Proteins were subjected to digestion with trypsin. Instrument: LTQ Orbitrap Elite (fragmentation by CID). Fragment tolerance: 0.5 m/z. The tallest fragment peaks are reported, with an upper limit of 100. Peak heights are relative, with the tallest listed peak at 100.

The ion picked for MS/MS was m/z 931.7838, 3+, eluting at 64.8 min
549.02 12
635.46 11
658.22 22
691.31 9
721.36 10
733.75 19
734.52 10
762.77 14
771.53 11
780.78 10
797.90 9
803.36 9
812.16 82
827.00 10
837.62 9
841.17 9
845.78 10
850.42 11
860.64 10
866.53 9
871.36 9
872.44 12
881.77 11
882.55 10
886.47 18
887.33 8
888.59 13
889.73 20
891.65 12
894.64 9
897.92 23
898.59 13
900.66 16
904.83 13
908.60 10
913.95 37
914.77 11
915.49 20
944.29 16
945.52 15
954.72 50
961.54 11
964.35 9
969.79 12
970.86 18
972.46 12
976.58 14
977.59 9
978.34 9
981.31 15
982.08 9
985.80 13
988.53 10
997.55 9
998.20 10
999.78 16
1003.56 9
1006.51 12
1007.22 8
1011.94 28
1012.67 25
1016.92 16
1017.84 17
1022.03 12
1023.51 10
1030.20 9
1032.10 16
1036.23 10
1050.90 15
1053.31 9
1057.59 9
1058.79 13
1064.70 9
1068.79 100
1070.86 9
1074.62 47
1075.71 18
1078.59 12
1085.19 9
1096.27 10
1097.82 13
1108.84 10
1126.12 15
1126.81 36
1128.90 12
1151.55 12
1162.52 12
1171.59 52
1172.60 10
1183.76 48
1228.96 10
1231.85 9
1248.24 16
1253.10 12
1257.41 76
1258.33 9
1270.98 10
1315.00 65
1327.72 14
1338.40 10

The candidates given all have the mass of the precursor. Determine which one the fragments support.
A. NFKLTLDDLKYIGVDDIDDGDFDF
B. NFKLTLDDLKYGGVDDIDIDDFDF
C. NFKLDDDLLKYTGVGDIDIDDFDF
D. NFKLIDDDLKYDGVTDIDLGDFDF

Choice C, NFKLDDDLLKYTGVGDIDIDDFDF. Tally of matched b and y ions: 8 for A, 14 for B, 21 for C and 9 for D.

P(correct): 0.99
Fragment annotation: 812.16 -> b(14)^2+; 860.64 -> y(15)^2+; 886.47 -> y(7); 887.33 -> y(7) 13C; 954.72 -> b(17)^2+; 961.54 -> b(8); 1057.59 -> b(9)-NH3; 1068.79 -> b(19)^2+; 1074.62 -> b(9); 1075.71 -> b(9) 13C; 1126.12 -> b(20)^2+; 1171.59 -> y(10); 1172.60 -> y(10) 13C; 1183.76 -> b(21)^2+; 1257.41 -> b(22)^2+; 1315.00 -> b(23)^2+; 1327.72 -> y(12)